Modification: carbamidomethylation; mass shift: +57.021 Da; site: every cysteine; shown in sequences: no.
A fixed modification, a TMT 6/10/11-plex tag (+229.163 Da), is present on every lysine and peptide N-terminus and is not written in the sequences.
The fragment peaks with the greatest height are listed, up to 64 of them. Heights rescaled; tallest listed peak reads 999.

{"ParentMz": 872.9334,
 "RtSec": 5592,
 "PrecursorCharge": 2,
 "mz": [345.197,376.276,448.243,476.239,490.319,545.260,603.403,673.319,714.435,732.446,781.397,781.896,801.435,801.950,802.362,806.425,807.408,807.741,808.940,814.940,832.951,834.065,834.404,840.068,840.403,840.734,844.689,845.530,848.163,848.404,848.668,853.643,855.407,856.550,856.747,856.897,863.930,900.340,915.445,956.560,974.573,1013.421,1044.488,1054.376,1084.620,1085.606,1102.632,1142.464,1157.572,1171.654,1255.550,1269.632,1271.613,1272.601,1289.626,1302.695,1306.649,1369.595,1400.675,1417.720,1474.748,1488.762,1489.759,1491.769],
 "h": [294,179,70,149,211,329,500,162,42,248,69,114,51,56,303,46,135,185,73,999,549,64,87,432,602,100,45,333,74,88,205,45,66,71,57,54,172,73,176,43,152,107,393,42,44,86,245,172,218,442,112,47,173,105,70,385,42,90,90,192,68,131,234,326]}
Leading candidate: DMS[+79.9663]QELELNK
Est. probability: 0.99
Not ruled out: none
Molecular formula: C65[13C]8H124N15[15N]2O27PS; Bond coverage: 9 of 9; Protein: Acyl-CoA synthetase (PF3D7_0731600, Q8I6Z1); Protein's organism: Plasmodium falciparum
Labelled peaks: 376.276: y1, 490.319: y2, 603.403: y3, 732.446: y4, 845.530: y5, 974.573: y6, 1102.632: y7, 1269.632: y8, 1400.675: y9, 345.197: b1, 476.239: b2, 900.340: b5, 1013.421: b6, 1142.464: b7, 1255.550: b8, 1369.595: b9, 714.435: y4-H2O, 956.560: y6-H2O, 1084.620: y7-H2O, 1085.606: y7-NH3, 1171.654: y8-H3PO4, 1302.695: y9-H3PO4, 545.260: b3-H3PO4, 673.319: b4-H3PO4, 802.362: b5-H3PO4, 915.445: b6-H3PO4, 1044.488: b7-H3PO4, 1157.572: b8-H3PO4, 1271.613: b9-H3PO4, 448.243: a2, 863.930: prec-H2O++

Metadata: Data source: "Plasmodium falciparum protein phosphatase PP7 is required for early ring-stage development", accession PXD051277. The sample comes from Plasmodium falciparum 3D7. Sample details: strain: 3D7 DiCre PP7-HA:loxP; material: schizonts (saponin-lysed parasite pellet); medium: RPMI 1640 with Albumax II in human erythrocytes; extract: SMOAC phosphopeptide enrichment, basic reversed-phase fractionation; tmt channels: vehicle (DMSO) vs rapamycin-induced PP7 disruption, 5 each; fraction: fraction 4. Protein cleavage by trypsin. These are CID spectra acquired on Orbitrap Eclipse.